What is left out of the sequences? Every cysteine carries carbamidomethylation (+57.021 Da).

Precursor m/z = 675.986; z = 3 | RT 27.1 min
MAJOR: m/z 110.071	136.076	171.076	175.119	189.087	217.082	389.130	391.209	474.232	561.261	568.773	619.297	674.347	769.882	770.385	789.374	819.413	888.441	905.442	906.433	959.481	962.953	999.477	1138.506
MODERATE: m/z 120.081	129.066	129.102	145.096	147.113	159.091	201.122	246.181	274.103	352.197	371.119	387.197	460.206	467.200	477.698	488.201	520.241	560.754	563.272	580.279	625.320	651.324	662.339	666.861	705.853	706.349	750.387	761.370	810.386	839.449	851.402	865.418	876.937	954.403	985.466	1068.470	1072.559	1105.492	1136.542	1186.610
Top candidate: TDGDVGASHNIAVDLSSPDR
Posterior probability: 99%
Matched intensity: 69%
Backbone bonds with an ion: 17 of 19
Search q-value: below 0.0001
Observed mass: 2024.936 Da
What each peak is: 110.071 imm(H), 129.066 internal-GA, 175.119 y1, 189.087 a2, 201.122 internal-LS, 217.082 b2, 274.103 b3, 371.119 b4-H2O, 387.197 y3, 389.130 b4, 460.206 a5, 474.232 y4, 477.698 b10++, 488.201 b5, 560.754 b12-H2O++, 561.261 y5, 619.297 b13++, 662.339 y12++, 674.347 y6, 705.853 y13++, 706.349 y13++ isotope, 761.370 y15-NH3++, 769.882 y15++, 770.385 y15++ isotope, 789.374 y7, 819.413 y16++, 876.937 y17++, 888.441 y8, 905.442 y18++, 954.403 b10, 959.481 y9, 962.953 y19++, 1072.559 y10, 1138.506 b12, 1186.610 y11

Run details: The biological source of the sample is Scophthalmus maximus. The sample: material: liver lipid droplets; time: 48 hours post-injection; treatment: PBS injection (control). enzyme=trypsin. Acquisition details: instrument Q Exactive HF, fragmentation HCD.